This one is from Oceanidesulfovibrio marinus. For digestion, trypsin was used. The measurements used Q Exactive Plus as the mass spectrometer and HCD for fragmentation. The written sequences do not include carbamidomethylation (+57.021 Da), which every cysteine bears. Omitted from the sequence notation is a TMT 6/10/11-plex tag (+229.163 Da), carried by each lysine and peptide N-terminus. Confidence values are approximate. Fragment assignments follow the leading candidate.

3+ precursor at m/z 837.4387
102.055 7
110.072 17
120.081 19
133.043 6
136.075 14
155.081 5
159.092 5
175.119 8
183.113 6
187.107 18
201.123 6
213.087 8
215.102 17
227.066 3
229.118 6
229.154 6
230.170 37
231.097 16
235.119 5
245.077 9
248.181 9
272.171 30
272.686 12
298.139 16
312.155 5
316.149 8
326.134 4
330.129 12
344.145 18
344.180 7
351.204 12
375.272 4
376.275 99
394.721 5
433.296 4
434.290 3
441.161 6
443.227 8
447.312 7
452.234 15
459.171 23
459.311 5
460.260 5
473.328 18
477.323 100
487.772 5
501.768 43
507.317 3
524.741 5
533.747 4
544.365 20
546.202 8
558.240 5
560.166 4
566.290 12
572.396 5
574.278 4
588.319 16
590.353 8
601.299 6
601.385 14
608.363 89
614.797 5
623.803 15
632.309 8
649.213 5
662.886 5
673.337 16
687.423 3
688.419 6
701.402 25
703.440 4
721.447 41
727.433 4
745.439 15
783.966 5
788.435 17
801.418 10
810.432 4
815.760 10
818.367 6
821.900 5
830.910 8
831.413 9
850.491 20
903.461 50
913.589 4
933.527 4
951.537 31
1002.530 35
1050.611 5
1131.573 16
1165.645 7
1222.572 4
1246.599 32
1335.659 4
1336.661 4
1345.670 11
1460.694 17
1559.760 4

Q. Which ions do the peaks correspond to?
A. {"102.055": "immonium E", "183.113": "internal LS-H2O", "187.107": "internal DV-CO", "201.123": "internal LS", "213.087": "internal TE-H2O", "215.102": "internal DV", "227.066": "internal ED-H2O", "229.118": "internal VE", "230.170": "whole tag", "231.097": "internal TE", "245.077": "internal ED", "298.139": "internal LSD-H2O", "316.149": "internal LSD", "326.134": "internal DVE-H2O", "330.129": "internal DVD", "344.145": "internal DVE", "344.180": "internal TEL", "376.275": "y1", "459.171": "internal DVED", "459.311": "y2-H2O", "460.260": "b2", "477.323": "y2", "588.319": "b3", "590.353": "y3-H2O", "608.363": "y3", "701.402": "b4", "703.440": "y4-H2O", "721.447": "y4", "788.435": "b5", "850.491": "y5", "903.461": "b6", "933.527": "y6-H2O", "951.537": "y6", "1002.530": "b7", "1050.611": "y7", "1131.573": "b8", "1246.599": "b9", "1345.670": "b10", "1460.694": "b11", "1559.760": "b12"}

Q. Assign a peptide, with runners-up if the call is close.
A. {"TEQLSDVEDVDVTELMTK": "99%"}

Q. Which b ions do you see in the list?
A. b2, b3, b4, b5, b6, b7, b8, b9, b10, b11 and b12.

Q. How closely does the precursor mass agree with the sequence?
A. The calculated m/z is 837.4364, so the error is +2.7 ppm.